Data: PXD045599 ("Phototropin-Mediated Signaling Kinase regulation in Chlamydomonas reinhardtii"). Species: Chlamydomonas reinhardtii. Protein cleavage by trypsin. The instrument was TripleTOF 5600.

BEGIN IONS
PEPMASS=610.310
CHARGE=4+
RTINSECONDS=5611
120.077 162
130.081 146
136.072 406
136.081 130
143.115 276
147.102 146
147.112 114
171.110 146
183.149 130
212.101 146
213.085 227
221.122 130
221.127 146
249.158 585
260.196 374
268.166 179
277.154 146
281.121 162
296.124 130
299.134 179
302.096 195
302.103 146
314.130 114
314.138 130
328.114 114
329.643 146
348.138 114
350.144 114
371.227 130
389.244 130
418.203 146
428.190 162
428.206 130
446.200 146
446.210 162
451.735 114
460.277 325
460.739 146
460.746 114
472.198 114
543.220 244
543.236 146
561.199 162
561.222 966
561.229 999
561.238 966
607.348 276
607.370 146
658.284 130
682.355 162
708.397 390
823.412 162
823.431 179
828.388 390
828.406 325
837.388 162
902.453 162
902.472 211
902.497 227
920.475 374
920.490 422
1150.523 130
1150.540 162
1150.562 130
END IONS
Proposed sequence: LYPGGSFDPLGLADDPDTFAELK
Estimated confidence: 99%
Other possibilities: none close
Elemental formula: C112H164N24O37; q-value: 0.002; Source protein: Chlorophyll a-b binding protein, chloroplastic (LhcII-4, Q93VE0); Neutral mass: 2437.211 Da; Residues the ladder does not order: L1-Y2, P3-D8, P9-A13
Explained peaks: 561.23: PGGSFD internal, 249.16: a2, 708.40: y6, 260.20: y2, 920.48: y8, 460.28: y4, 607.35: y5, 302.10: ADD internal, 268.17: PLG internal, 299.13: PGGS internal, 823.41: y7, 837.39: b8, 902.45: y8-18, 212.10: PGG internal, 277.15: b2, 446.20: PGGSF internal, 460.74: y8(2+), 371.23: y3-18, 389.24: y3, 1150.52: y10, 147.11: y1, 328.11: DDP internal, 451.74: y8-18(2+)